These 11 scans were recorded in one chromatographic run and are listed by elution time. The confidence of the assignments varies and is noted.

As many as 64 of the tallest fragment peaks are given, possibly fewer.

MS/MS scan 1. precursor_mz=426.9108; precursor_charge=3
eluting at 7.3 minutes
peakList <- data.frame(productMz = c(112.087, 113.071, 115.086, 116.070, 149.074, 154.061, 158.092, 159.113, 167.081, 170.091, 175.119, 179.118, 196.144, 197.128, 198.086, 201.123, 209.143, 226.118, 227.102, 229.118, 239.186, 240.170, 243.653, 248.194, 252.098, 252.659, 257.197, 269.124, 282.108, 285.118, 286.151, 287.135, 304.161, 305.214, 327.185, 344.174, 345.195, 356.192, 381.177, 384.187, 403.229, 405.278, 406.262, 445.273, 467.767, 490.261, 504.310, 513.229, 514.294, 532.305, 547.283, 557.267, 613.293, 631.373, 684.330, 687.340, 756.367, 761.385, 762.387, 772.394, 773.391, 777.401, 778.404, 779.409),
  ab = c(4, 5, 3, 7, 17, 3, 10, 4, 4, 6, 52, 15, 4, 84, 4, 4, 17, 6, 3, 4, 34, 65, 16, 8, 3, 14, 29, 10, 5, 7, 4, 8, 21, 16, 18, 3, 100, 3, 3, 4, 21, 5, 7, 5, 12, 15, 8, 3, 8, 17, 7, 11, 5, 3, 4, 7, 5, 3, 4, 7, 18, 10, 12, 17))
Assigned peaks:
112.09 imm(R-NH3)
158.09 y1-NH3
175.12 y1
286.15 y2-H2O
287.14 y2-NH3
304.16 y2
305.21 whole tag
403.23 y3
504.31 b2
756.37 y6-NH3
761.39 b4
762.39 b4 isotope
773.39 y6
Plausible peptides: {"[+304.2071]-AQC[+57.0215]PIVER isolated at M+2": "highly likely, 90%"}
Monoisotopic mass: 1275.6930 Da; From protein: Small ribosomal subunit protein uS7 (RPS5, P46782); Stretches of unproven order: A1-Q2, C3-P4

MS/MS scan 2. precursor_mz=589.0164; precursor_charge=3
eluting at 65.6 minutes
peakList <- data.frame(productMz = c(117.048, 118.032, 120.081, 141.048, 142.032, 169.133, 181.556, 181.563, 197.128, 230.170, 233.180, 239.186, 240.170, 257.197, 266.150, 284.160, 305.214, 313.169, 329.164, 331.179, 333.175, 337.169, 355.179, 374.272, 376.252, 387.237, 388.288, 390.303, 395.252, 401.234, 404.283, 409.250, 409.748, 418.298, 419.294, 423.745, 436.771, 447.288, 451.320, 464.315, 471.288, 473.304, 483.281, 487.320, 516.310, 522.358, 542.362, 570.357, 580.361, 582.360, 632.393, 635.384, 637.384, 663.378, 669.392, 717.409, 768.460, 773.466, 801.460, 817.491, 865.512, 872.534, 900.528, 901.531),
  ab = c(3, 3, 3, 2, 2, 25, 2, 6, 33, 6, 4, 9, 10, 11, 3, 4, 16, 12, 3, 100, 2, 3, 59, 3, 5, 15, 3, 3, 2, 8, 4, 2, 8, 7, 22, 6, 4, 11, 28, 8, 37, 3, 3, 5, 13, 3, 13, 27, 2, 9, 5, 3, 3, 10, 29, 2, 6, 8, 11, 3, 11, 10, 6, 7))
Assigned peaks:
305.21 whole tag
409.25 b5^2
409.75 b5^2 isotope
637.38 y11^2
717.41 b11^2
817.49 b5
900.53 b6-H2O
901.53 b6-H2O isotope
Plausible peptides: {"[+304.2071]-DARGLTPLAYARR isolated at M+1": "less likely, 30%"}

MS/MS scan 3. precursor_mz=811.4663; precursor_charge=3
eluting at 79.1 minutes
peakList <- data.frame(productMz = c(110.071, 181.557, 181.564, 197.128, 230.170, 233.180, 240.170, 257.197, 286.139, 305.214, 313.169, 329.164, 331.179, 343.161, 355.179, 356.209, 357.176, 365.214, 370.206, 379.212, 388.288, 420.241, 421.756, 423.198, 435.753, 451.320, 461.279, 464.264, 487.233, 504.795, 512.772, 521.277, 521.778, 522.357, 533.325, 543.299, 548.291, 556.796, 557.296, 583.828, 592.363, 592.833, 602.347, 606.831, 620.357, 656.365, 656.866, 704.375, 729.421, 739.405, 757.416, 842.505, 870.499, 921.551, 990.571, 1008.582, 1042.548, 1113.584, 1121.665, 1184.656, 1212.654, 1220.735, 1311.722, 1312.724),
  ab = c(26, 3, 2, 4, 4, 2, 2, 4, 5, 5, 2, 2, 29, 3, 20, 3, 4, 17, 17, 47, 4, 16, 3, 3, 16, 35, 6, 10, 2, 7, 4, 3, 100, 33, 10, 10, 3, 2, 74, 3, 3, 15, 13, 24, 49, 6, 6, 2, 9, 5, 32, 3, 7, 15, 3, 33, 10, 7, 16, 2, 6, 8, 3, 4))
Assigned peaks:
110.07 imm(H)
305.21 whole tag
461.28 y5^2
504.80 y6^2
921.55 y5
990.57 y6-H2O
1008.58 y6
1121.67 y7
1220.74 y8
Plausible peptides: {"[+304.2071]-QHLEPFVGVLSSHFK[+304.2071]V": "about even, 45%"}

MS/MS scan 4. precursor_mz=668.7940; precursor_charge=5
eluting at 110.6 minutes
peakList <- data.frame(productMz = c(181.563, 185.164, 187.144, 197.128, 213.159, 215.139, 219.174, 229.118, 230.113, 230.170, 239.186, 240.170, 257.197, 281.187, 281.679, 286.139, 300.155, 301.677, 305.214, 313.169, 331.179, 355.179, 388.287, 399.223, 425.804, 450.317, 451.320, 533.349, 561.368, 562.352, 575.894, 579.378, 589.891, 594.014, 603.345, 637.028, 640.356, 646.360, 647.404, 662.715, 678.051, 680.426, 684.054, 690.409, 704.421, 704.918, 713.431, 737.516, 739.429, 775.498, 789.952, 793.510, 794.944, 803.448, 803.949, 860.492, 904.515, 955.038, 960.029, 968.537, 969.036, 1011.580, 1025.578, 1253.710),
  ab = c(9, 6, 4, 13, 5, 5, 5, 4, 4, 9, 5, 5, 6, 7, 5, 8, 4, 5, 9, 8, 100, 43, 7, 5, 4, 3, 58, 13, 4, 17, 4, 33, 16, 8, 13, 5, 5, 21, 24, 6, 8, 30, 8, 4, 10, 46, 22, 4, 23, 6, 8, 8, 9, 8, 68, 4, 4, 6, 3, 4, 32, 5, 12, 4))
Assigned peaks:
305.21 whole tag
425.80 b2^2
451.32 y1
737.52 b1
803.45 b17^3
Plausible peptides: {"[+304.2071]-K[+304.2071]INHFLGDHPAPTVNGTRPARK[+304.2071] isolated at M+1": "about even, 60%", "[+304.2071]-K[+304.2071]INHFLGDHPAPTVN[+0.9840]GTRPARK[+304.2071]": "less likely, 5%"}
The extra dalton could be deamidation or an isotope peak.

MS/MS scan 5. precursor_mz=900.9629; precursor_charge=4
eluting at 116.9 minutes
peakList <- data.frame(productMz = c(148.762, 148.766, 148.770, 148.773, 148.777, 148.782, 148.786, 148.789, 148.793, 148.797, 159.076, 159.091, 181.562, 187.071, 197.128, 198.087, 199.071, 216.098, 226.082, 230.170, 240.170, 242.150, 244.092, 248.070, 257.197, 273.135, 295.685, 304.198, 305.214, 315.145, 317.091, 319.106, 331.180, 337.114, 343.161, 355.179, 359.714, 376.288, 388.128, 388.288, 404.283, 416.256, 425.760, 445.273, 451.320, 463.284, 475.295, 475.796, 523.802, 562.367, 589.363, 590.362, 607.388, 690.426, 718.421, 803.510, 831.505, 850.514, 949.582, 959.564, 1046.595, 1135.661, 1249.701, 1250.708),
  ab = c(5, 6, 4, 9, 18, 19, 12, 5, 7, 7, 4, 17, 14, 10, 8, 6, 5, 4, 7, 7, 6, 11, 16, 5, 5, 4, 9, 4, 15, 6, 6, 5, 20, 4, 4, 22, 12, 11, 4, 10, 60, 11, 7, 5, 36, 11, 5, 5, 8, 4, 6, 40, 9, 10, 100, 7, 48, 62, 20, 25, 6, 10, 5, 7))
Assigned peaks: nothing assigned
Plausible peptides: no confident match

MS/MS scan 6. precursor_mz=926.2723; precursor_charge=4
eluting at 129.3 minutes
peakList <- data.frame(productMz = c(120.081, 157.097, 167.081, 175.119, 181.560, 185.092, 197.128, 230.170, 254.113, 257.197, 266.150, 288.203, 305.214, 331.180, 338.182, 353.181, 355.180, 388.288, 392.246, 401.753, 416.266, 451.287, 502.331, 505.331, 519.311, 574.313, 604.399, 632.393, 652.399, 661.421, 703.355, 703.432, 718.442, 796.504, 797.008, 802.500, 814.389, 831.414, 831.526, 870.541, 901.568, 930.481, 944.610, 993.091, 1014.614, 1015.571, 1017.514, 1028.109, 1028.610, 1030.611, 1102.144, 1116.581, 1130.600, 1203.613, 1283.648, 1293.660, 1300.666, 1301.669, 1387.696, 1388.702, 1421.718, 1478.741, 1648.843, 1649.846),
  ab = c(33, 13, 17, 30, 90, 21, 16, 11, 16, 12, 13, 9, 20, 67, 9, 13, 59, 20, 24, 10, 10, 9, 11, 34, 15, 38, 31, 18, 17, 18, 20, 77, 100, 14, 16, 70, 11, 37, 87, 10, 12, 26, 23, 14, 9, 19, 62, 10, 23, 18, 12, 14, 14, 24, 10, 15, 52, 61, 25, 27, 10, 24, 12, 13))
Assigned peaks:
175.12 y1
305.21 whole tag
661.42 b4
718.44 b5
831.53 b6
944.61 b7
Plausible peptides: {"[+304.2071]-TAALGLLLLC[+57.0215]AAAAGAGK[+304.2071]AEELHYPLGERR isolated at M+1": "about even, 60%"}

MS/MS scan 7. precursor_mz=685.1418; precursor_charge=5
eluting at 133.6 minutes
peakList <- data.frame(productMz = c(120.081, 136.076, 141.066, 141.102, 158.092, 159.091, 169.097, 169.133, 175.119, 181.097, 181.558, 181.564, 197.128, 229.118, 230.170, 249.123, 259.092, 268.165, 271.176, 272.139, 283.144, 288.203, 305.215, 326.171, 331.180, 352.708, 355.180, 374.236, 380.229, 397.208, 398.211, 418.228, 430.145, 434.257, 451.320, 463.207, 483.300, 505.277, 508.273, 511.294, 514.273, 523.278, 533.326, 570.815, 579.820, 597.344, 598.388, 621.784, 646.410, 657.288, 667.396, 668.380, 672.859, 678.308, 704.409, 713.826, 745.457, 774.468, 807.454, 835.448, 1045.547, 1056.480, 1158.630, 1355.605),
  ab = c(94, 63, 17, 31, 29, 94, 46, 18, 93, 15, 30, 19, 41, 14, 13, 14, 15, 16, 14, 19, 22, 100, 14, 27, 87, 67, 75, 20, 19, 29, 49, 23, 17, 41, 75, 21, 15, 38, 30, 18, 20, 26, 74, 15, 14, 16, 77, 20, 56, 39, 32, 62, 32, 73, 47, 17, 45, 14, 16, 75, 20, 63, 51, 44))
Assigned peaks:
120.08 imm(F)
158.09 y1-NH3
175.12 y1
305.22 whole tag
774.47 y4-NH3
1355.61 b9
Plausible peptides: {"[+304.2071]-FDDSDTEQIAEEGDDNLANSASPSK[+304.2071]R isolated at M+2": "about even, 45%", "[+304.2071]-FDDSDTEQIAEEGDDNLAN[+0.9840]SASPSK[+304.2071]R isolated at M+1": "less likely, 5%"}
The extra dalton could be deamidation or an isotope peak.

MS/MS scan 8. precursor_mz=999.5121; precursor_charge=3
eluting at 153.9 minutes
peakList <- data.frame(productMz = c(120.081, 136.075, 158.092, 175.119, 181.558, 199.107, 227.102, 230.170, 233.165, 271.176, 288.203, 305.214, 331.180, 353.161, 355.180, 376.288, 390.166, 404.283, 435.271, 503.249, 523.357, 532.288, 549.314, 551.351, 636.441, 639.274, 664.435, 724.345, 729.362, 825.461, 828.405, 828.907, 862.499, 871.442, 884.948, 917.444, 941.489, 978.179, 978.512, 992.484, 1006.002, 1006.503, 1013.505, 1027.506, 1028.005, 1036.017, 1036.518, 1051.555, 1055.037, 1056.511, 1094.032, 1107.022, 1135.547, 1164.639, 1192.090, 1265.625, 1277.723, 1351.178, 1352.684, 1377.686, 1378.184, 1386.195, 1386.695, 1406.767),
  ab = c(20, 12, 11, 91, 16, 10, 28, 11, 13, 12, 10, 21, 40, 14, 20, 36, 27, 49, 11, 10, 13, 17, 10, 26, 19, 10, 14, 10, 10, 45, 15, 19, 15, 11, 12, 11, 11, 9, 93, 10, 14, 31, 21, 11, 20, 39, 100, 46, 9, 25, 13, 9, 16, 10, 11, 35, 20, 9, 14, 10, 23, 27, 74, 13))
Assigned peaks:
120.08 imm(F)
136.08 imm(Y)
158.09 y1-NH3
175.12 y1
271.18 y2-NH3
288.20 y2
390.17 int. PEY
435.27 y3
503.25 int. IPEY
532.29 y4-NH3
549.31 y4
825.46 y6
1051.56 y8
1164.64 y9
1277.72 y10
1406.77 y11
Plausible peptides: {"LSARRDLIM[+15.9949]DNC[+57.0215]EELIPEYLNFIR": "highly likely, 90%"}
Monoisotopic mass: 2995.4896 Da; From protein: Putative heat shock protein HSP 90-alpha A4 (HSP90AA4P, Q58FG1); Stretches of unproven order: L1-E13, P17-E18, Y19-L20

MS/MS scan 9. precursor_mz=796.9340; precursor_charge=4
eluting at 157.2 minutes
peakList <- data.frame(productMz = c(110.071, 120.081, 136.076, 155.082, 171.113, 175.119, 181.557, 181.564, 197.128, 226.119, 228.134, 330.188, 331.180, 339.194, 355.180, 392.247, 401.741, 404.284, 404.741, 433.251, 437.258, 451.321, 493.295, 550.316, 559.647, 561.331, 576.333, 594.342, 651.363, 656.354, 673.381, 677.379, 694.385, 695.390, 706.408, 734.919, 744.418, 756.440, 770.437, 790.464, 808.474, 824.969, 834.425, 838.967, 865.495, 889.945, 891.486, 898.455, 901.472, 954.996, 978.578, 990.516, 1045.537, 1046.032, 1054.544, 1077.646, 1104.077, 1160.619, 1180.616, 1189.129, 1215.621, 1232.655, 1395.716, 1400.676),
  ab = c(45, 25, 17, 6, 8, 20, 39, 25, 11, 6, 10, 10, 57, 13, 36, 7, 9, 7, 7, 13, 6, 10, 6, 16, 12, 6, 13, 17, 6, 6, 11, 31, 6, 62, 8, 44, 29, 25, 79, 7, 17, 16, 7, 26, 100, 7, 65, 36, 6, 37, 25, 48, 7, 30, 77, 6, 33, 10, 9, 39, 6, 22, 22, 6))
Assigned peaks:
120.08 imm(F)
339.19 y3-H2O^2
392.25 a1
404.74 y4^2
433.25 y5^2
451.32 y1
677.38 y9^2
695.39 y3
790.46 y4-H2O
808.47 y4
865.50 y5
978.58 y6
1104.08 b13^2
1160.62 b14^2
1180.62 b15-NH3^2
1189.13 b15^2
Plausible peptides: {"[+304.2071]-DFWK[+304.2071]EADLSMFDLIGLEN[+0.9840]K[+304.2071]": "more likely than not, 65%"}

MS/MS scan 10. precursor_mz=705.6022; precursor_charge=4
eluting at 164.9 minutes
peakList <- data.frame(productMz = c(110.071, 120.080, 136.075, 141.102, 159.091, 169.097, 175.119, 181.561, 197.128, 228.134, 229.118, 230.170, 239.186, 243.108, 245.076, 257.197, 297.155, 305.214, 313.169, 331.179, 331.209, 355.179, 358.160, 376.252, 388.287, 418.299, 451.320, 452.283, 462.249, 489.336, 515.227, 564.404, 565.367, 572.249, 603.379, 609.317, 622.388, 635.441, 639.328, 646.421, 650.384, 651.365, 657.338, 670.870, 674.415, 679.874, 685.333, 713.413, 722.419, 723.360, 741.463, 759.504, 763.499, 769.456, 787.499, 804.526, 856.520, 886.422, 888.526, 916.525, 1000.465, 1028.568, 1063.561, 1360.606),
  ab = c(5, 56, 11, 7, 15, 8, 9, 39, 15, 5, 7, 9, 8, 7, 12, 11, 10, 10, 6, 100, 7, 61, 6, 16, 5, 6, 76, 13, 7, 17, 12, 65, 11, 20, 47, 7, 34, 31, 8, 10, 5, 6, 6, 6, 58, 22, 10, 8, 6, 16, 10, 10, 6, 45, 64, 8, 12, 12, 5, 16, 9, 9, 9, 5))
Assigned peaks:
120.08 imm(F)
136.08 imm(Y)
159.09 imm(W)
175.12 y1
297.16 int. PAQ
305.21 whole tag
331.21 y3
452.28 b1
462.25 y4
565.37 b2
609.32 y5
622.39 b3
723.36 y6
741.46 a4
769.46 b4
886.42 y7
888.53 a5
916.53 b5
1000.47 y8
1063.56 b6
1360.61 y11
Plausible peptides: {"[+304.2071]-FLGFFM[+15.9949]VPAQSSWNYNFMGVR isolated at M+1": "almost certain, 99%"}
Monoisotopic mass: 2817.3732 Da; From protein: Pre-mRNA-processing-splicing factor 8 (PRPF8, Q6P2Q9); Stretches of unproven order: V7-Q10, S11-W13, G19-V20

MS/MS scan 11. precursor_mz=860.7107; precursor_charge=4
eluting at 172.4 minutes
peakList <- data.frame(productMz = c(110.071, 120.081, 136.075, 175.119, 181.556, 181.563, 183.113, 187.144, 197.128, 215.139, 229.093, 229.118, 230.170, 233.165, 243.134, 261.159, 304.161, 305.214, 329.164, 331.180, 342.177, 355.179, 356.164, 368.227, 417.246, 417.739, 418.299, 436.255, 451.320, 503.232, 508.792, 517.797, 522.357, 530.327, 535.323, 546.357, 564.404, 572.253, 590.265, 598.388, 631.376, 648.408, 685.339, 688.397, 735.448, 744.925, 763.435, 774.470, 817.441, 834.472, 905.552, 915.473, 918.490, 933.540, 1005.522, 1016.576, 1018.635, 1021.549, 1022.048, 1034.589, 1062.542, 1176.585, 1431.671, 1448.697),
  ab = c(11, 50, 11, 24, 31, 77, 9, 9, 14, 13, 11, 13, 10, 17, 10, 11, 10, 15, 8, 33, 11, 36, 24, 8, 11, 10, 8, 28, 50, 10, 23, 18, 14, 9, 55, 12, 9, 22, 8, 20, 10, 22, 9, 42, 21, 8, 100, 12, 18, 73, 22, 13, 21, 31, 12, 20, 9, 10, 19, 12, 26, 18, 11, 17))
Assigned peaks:
120.08 imm(F)
175.12 y1
187.14 int. TL-CO
197.13 int. TL-H2O
215.14 int. TL
229.09 int. NN
229.12 int. LD
233.17 int. IF-CO
243.13 int. LE
261.16 int. IF
304.16 y2
305.21 whole tag
342.18 int. LNN
417.25 y3
436.26 b1
530.33 y4
535.32 b2
631.38 y5
648.41 b3
688.40 y6
763.44 b4
817.44 y7
834.47 b5
918.49 y8
933.54 b6
1005.52 y9
1016.58 b7-H2O
1034.59 b7
1062.54 y10
1176.59 y11
1431.67 y14-NH3
1448.70 y14
Plausible peptides: {"[+304.2071]-MVLDAVTLNNLEIFLNGTNGSTEGTLLER isolated at M+1": "almost certain, 98%"}
Monoisotopic mass: 3437.8037 Da; From protein: DNA mismatch repair protein Msh6 (MSH6, P52701); Stretches of unproven order: L8-L15, N16-T18

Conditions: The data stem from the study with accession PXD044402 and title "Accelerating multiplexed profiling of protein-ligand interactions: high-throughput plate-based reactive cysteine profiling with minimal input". Sample source (organism): Homo sapiens. The study develops a plate-based, low-input, 18-plex TMT reactive cysteine profiling platform and uses it to screen electrophile libraries and covalent drugs for cysteine engagement in native human cell proteomes. Compound-treated lysates are labelled with a desthiobiotin iodoacetamide probe, multiplexed with TMT, enriched on streptavidin and analysed by LC-MS/MS. Recorded for this sample: strain: HEK293T; material: cell lysate; extract: DBIA-labelled cysteine peptides, streptavidin enrichment. The digest was prepared with trypsin. The instrument was Orbitrap Eclipse, and the fragmentation method was HCD.